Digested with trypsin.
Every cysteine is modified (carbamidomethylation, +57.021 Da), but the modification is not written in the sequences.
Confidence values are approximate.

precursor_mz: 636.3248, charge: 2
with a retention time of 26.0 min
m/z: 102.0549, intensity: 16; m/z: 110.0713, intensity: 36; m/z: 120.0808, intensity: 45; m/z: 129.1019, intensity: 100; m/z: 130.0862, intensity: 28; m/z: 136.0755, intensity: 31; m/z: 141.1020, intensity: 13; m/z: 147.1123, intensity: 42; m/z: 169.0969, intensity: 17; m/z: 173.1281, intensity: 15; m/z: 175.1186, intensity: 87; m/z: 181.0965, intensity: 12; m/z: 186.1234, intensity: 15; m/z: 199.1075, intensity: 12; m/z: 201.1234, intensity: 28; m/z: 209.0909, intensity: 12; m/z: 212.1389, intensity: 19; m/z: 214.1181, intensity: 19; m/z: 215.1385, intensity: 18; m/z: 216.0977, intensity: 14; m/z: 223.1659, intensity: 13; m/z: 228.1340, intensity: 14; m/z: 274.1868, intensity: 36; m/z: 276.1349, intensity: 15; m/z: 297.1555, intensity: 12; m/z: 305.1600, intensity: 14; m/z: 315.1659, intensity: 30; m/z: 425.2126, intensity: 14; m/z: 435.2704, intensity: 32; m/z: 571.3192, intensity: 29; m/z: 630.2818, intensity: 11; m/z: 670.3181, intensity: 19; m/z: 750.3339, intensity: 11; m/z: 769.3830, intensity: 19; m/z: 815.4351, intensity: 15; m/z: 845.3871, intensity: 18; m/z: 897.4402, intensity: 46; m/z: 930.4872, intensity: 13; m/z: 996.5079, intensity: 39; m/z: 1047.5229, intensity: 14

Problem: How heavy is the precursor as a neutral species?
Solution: 1270.635 Da; that is (m/z − 1.00728) times 2.

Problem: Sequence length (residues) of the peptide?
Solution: Residues: 11.

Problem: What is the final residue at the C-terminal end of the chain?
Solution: Arginine, written R.

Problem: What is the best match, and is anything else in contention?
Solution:
1. M[Oxidation]KVQVSSSSFR (99%)

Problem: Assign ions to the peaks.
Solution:
| m/z | ion |
|---|---|
| 175.12 | y1 |
| 897.44 | y8 |
| 120.08 | F immonium |
| 996.51 | y9 |
| 315.17 | QVS internal |
| 769.38 | y7 |
| 670.32 | y6 |
| 212.14 | b2-CH4SO |
| 276.13 | b2 |
| 305.16 | y2-NH3 |
| 297.16 | QVS-H2O internal |

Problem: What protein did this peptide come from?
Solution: Uncharacterized protein (A0AA82N862), residues 1 to 11; the same sequence is also encoded elsewhere (other genes: 1).

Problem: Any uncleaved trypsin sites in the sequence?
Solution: Total missed: 1 (after K2).

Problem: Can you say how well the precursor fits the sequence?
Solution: The m/z should be 636.3243 in theory, so the error is +0.8 ppm.

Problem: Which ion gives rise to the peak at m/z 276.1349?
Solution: The ion b2 accounts for m/z 276.1349: the first 2 residues (MK), charge 1+.